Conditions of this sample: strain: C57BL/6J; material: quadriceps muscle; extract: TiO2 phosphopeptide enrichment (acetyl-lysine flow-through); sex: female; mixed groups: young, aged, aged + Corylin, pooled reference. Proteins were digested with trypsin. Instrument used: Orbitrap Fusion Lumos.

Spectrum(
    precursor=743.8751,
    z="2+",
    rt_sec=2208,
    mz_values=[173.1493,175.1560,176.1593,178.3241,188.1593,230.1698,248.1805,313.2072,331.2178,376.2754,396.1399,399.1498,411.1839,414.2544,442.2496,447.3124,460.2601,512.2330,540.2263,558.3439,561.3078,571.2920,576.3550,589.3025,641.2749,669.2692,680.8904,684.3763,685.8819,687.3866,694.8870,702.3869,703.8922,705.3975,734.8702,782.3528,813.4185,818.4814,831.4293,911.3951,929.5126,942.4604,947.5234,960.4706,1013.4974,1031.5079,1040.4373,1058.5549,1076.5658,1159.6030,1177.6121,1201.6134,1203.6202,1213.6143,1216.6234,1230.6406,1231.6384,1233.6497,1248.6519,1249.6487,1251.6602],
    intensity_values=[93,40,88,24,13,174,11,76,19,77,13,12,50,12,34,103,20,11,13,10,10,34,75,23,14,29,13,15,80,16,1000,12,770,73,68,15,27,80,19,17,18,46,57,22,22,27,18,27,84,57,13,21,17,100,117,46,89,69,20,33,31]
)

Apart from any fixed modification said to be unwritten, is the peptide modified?
Yes, specifically a TMT 6/10/11-plex tag on the N-terminus, phosphorylation on T1 and a TMT 6/10/11-plex tag on K8.

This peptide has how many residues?
Number of residues: 8.

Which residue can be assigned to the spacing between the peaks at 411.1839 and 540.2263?
The two peaks differ by 129.0424; this matches glutamate (E), residue mass 129.0426.

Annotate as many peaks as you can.
376.2754 is y1+; 447.3124 is y2+; 576.3550 is y3+; 705.3975 is y4+; 818.4814 is y5+; 947.5234 is y6+; 1076.5658 is y7+; 411.1839 is b1+; 540.2263 is b2+; 669.2692 is b3+; 782.3528 is b4+; 911.3951 is b5+; 1040.4373 is b6+; 558.3439 is y3-H2O+; 687.3866 is y4-H2O+; 929.5126 is y6-H2O+; 1058.5549 is y7-H2O+; 442.2496 is b2-H3PO4+; 571.2920 is b3-H3PO4+; 684.3763 is b4-H3PO4+; 813.4185 is b5-H3PO4+; 942.4604 is b6-H3PO4+; 1013.4974 is b7-H3PO4+; 512.2330 is a2+; 641.2749 is a3+; 694.8870 is precursor-H3PO4++; 734.8702 is precursor-H2O++; 230.1698 is tag ion

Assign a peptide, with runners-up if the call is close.
[TMT6plex]-T[Phospho]EELEEAK[TMT6plex], probability 0.99

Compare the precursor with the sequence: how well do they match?
Against the calculated m/z of 743.8758, the error is -0.9 ppm.